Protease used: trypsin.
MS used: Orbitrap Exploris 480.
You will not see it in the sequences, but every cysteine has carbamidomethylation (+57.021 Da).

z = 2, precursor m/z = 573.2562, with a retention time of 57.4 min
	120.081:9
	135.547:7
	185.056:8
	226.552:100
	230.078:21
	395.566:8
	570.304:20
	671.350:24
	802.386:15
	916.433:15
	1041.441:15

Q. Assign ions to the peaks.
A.
y4: 570.30
y5 +T: 671.35
y6 +M: 802.39
y7 +N: 916.43
b2 +ND: 230.08
imm. F: 120.08

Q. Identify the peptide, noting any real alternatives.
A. {"NDNMTFFTR": "confident"}